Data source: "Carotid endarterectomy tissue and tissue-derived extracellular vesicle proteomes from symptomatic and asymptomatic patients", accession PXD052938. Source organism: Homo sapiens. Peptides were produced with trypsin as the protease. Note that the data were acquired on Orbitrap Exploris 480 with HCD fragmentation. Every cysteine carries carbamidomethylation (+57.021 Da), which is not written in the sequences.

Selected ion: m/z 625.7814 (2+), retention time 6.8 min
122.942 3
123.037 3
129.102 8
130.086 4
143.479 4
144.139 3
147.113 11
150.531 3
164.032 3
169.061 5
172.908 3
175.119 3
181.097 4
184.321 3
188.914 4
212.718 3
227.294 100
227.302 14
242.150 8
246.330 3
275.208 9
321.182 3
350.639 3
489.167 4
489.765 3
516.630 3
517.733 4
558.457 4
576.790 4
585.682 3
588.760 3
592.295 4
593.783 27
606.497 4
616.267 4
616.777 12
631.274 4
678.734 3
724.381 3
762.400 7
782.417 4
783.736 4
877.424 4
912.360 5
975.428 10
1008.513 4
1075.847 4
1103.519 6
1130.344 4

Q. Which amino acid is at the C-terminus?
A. Lysine, i.e. K.

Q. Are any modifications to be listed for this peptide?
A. Yes. To report: oxidation on M1.

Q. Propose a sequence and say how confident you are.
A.
  M[+15.9949]PEDGLSDDKK | firm

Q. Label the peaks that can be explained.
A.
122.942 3 unknown
123.037 3 unknown
129.102 8 y1-H2O
130.086 4 y1-NH3
143.479 4 unknown
144.139 3 unknown
147.113 11 y1
150.531 3 unknown
164.032 3 unknown
169.061 5 unknown
172.908 3 unknown
175.119 3 unknown
181.097 4 b2-CH4SO
184.321 3 unknown
188.914 4 unknown
212.718 3 unknown
227.294 100 unknown
227.302 14 unknown
242.150 8 unknown
246.330 3 unknown
275.208 9 y2
321.182 3 unknown
350.639 3 unknown
489.167 4 b4
489.765 3 unknown
516.630 3 unknown
517.733 4 unknown
558.457 4 unknown
576.790 4 unknown
585.682 3 unknown
588.760 3 unknown
592.295 4 y5
593.783 27 precursor-CH4SO 2+
606.497 4 unknown
616.267 4 unknown
616.777 12 precursor-H2O 2+
631.274 4 unknown
678.734 3 unknown
724.381 3 unknown
762.400 7 y7
782.417 4 unknown
783.736 4 unknown
877.424 4 y8
912.360 5 b9-CH4SO
975.428 10 unknown
1008.513 4 unknown
1075.847 4 unknown
1103.519 6 y10
1130.344 4 unknown